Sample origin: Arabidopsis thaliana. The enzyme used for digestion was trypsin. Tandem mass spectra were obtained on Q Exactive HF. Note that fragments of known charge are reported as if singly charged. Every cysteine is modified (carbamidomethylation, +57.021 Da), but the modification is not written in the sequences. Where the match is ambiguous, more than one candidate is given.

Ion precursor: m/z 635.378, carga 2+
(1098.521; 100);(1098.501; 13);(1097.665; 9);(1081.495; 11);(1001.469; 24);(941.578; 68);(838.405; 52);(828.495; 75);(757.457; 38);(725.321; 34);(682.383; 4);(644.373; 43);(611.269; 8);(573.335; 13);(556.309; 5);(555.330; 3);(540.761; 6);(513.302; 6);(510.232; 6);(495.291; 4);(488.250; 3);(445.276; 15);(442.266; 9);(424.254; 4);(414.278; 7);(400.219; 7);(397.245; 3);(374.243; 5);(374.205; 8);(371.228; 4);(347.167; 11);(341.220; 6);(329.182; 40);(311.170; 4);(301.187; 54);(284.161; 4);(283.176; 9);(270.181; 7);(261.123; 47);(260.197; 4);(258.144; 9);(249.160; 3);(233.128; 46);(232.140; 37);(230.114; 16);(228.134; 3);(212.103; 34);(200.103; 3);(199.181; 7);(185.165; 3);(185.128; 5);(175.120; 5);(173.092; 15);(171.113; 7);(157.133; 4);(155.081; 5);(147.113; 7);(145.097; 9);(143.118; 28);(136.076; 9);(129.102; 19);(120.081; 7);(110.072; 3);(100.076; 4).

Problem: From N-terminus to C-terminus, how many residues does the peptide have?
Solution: Residues: 13.

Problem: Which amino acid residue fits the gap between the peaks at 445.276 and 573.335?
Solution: It works out to 128.059, which fits glutamine (Q) (residue mass 128.059).

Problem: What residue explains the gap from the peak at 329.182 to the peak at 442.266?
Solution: A difference of 113.084 is observed; it matches leucine or isoleucine (L/I), residue mass 113.084.

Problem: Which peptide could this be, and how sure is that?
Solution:
1) ATGVIALAQANLK: high

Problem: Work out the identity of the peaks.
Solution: [(828.495, "y(8)"), (941.578, "y(9)"), (301.187, "a(4)"), (644.373, "y(6)"), (329.182, "b(4)"), (757.457, "y(7)"), (212.103, "b(3)-H2O"), (129.102, "y(1)-H2O"), (230.114, "b(3)"), (173.092, "b(2)"), (445.276, "y(4)"), (573.335, "y(5)"), (145.097, "a(2)"), (1097.665, "y(11)"), (442.266, "b(5)"), (258.144, "internal TGV"), (147.113, "y(1)"), (270.181, "internal GVI"), (513.302, "b(6)"), (341.220, "internal GVIA"), (556.309, "y(5)-NH3"), (185.128, "internal IA"), (155.081, "b(2)-H2O"), (374.243, "y(3)"), (424.254, "b(5)-H2O"), (371.228, "internal TGVI"), (495.291, "b(6)-H2O"), (311.170, "b(4)-H2O"), (157.133, "internal IA-CO"), (260.197, "y(2)"), (228.134, "internal NL"), (200.103, "internal AQ")]

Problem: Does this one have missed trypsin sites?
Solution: Count: 0.

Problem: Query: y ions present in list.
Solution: y1, y2, y3, y4, y5, y6, y7, y8, y9 and y11.